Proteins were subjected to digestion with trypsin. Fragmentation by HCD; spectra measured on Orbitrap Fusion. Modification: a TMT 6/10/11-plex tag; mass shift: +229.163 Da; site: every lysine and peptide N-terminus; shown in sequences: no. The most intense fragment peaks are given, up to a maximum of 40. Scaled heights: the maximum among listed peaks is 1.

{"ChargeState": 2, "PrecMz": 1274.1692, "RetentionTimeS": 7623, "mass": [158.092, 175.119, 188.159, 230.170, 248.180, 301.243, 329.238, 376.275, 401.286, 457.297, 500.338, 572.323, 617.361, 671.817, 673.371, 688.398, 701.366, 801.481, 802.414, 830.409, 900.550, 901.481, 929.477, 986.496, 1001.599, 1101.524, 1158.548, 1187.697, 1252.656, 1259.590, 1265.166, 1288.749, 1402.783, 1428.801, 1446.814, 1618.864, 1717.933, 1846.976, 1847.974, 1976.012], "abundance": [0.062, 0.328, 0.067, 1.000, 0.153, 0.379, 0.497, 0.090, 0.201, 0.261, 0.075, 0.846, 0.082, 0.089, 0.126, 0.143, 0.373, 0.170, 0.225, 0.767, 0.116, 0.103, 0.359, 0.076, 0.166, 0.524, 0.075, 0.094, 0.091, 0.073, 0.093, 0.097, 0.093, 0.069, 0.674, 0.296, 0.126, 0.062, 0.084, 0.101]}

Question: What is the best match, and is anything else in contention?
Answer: VQDEEVGDGTTSVTVLASELLR [confident, 99%]

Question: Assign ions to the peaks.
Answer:
- y1-17, 158.092
- y1, 175.119
- cleaved tag, 230.170
- a1, 301.243
- b1, 329.238
- y3, 401.286
- b2, 457.297
- b3, 572.323
- y5, 617.361
- a4, 673.371
- y6, 688.398
- b4, 701.366
- y7, 801.481
- a5, 802.414
- b5, 830.409
- y8, 900.550
- a6, 901.481
- b6, 929.477
- b7, 986.496
- y9, 1001.599
- b8, 1101.524
- b9, 1158.548
- y11, 1187.697
- b10, 1259.590
- p-18^2+, 1265.166
- y12, 1288.749
- y14-18, 1428.801
- y14, 1446.814
- y16, 1618.864
- y17, 1717.933
- y18, 1846.976
- y18 isotope, 1847.974
- y19, 1976.012

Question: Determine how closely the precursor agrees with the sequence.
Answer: Computed m/z 1274.1712, giving -1.6 ppm error.

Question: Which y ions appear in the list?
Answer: y1, y3, y5, y6, y7, y8, y9, y11, y12, y14, y16, y17, y18 and y19.

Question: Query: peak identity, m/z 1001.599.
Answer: The ion y9 accounts for m/z 1001.599: the last 9 residues (TVLASELLR), charge 1+.